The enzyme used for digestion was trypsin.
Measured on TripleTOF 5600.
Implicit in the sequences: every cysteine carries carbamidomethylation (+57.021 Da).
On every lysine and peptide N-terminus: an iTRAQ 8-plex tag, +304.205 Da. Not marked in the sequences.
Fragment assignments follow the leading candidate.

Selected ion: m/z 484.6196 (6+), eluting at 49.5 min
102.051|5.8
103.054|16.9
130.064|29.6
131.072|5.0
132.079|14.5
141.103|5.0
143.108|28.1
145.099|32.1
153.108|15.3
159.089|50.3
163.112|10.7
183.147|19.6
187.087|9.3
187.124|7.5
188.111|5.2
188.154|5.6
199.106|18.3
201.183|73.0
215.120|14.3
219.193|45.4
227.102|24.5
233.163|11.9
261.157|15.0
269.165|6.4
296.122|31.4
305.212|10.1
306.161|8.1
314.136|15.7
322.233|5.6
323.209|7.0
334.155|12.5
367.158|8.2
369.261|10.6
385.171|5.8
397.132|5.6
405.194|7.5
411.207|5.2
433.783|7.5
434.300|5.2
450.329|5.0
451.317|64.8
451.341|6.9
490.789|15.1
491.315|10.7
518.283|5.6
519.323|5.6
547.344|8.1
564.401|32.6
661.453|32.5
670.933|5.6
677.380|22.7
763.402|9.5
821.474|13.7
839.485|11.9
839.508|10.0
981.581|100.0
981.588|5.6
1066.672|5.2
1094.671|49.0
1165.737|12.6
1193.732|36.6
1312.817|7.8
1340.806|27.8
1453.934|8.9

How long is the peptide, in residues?
It contains 17 residues.

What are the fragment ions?
451.317 (y1) | 564.401 (y2) | 661.453 (y3) | 369.261 (b1++) | 433.783 (b2++) | 981.581 (b3) | 1094.671 (b4) | 1193.732 (b5) | 1340.806 (b6) | 1066.672 (a4) | 1165.737 (a5) | 296.122 (internal-PES-H2O) | 314.136 (internal-PES) | 385.171 (internal-APES) | 405.194 (internal-FWA) | 305.212 (intact tag)

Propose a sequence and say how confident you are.
- KEDLVFIFWAPESAPLK (confidence 99%)

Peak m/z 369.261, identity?
Peak m/z 369.261 -> b1++: the first residue (K), charge 2+.